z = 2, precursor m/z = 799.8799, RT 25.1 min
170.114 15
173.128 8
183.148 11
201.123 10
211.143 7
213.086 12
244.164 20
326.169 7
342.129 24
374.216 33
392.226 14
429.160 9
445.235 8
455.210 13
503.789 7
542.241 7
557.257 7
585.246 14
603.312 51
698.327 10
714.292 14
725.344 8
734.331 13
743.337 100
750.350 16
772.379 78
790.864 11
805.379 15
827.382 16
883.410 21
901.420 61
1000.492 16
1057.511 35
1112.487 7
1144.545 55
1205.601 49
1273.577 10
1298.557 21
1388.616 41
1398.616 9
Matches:
1. LPDESGVEPTENSPK - high, 99%
Modifications: none
Mass error: -1.2 ppm
Matched intensity: 69%
Bond coverage: 10 of 14
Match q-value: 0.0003
Measured neutral mass: 1597.745 Da
Order not fixed by the main ion series: P9-E11, N12-S13, P14-K15
Annotation: 743.34 y14++; 772.38 y7; 901.42 y8; 1144.55 y11; 1388.62 y13; 1057.51 y10; 342.13 PDE internal; 883.41 y8-H2O; 244.16 y2; 827.38 b8; 1000.49 y9; 585.25 PDESGV internal; 455.21 b4; 734.33 y14-H2O++; 213.09 PD internal; 183.15 a2; 790.86 p-H2O++; 698.33 b7; 1273.58 y12; 429.16 PDES internal; 445.24 y4; 326.17 b3; 542.24 b5; 557.26 y5-NH3; 211.14 b2

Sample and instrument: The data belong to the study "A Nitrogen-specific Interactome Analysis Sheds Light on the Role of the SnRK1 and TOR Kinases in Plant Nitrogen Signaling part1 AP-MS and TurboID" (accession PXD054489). Organism of origin: Arabidopsis thaliana. Experimental condition: strain: PSB-D cell culture; material: cell suspension culture cells. Proteins were subjected to digestion with trypsin. Instrument used: Q Exactive.